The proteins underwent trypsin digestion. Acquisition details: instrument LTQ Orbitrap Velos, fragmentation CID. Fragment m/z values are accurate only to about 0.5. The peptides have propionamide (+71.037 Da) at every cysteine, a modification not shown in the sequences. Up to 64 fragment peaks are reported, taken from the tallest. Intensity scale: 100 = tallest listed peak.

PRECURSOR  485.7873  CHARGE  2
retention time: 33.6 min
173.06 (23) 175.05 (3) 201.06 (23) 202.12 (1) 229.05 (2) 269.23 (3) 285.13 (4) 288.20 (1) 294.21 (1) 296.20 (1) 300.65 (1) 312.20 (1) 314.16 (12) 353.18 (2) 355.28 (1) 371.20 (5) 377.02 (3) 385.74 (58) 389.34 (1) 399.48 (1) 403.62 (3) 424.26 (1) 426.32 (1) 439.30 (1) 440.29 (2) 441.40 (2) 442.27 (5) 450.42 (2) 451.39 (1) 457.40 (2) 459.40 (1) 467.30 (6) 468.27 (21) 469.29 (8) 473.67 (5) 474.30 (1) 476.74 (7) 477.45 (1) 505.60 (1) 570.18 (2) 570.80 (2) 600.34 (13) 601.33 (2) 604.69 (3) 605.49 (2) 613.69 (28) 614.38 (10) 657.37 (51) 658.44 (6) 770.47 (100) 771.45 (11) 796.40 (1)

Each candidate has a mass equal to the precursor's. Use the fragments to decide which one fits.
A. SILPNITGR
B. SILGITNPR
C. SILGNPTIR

C
Ion matches (b and y): 8 for A, 11 for B and 13 for C.

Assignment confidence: 99%
What each peak is: a2 (173.06), y1 (175.05), b2 (201.06), b3 (314.16), y7^2+ (385.74), y8^2+ (442.27), b5-18 (467.30), y4-18 or b5-17 (468.27), prec-18^2+ (476.74), y5 (600.34), y5 M+1 (601.33), y6 (657.37), y6 M+1 (658.44), y7 (770.47), y7 M+1 (771.45)